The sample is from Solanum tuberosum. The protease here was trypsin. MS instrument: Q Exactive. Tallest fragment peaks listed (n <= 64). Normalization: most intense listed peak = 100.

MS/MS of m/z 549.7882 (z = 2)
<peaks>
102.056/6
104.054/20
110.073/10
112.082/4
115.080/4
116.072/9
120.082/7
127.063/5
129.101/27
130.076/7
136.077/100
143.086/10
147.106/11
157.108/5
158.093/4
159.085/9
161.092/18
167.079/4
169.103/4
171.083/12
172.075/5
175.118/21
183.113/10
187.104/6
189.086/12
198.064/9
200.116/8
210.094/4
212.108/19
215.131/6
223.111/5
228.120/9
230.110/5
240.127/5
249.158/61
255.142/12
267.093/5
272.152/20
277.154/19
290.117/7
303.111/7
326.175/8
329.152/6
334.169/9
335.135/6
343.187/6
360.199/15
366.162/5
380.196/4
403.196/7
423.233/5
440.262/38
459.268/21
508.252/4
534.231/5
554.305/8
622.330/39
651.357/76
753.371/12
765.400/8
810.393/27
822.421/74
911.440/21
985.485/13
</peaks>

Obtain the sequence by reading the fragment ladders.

The precursor, m/z 549.7882 with charge state 2+, has neutral mass 1097.562 Da.

Here is the y series, read from the C-terminus and starting from water plus a proton (19.018):
y1 175.118: +156.100 = R
y ion 440.262: +265.144 = a mass that would fit H + K
y ion 554.305: +114.043 = N
y ion 651.357: +97.052 = P
y ion 765.400: +114.043 = N
y ion 822.421: +57.021 = G
y ion 985.485: +163.064 = Y
Going from the last y ion to the whole peptide (MH+): 113.08 = L/I

Partial sequence: LYGNPN<265.144>R. Any L could be I.

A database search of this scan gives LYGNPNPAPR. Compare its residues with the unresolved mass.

The gap of 265.144 is PAP, calculated 265.143.
Calculated mass 1097.562 Da; observed 1097.562 Da.

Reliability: 99%
Annotation: 136.077 imm(Y), 157.108 y1-H2O, 158.093 y1-NH3, 175.118 y1, 249.158 a2, 255.142 y2-NH3, 277.154 b2, 335.135 internal-YGN, 423.233 y4-NH3, 440.262 y4, 554.305 y5, 651.357 y6, 765.400 y7, 822.421 y8, 985.485 y9